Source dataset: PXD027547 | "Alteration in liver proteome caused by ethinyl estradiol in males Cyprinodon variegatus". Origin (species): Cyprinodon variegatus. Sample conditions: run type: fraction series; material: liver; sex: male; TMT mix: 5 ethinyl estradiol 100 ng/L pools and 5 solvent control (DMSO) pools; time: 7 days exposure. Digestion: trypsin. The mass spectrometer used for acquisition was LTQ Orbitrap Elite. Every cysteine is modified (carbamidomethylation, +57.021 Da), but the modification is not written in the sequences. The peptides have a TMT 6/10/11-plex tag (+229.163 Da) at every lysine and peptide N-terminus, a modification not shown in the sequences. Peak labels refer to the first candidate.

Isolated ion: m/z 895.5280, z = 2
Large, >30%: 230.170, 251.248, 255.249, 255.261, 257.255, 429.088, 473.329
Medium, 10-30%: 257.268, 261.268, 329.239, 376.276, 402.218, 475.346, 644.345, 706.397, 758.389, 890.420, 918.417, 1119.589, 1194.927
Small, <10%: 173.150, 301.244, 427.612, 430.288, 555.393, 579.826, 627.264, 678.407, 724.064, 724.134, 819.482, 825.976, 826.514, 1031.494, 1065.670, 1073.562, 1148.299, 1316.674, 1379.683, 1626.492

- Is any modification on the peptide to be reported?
  None to report.

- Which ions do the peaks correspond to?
  tag ion at 230.170, a1 at 301.244, b1 at 329.239, y1 at 376.276, b2 at 430.288, y2 at 473.329, a4 at 678.407, b4 at 706.397, b5 at 819.482, b8 at 1119.589

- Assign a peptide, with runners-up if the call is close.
  VTFELNADVVPK, 0.99
Probably co-isolated: GDIENCLTAIVK/2 at m/z 896.01, with b2 at 402.218, y2 at 475.346, b4 at 644.345, b5 at 758.389, b6 at 918.417, b10 at 1316.674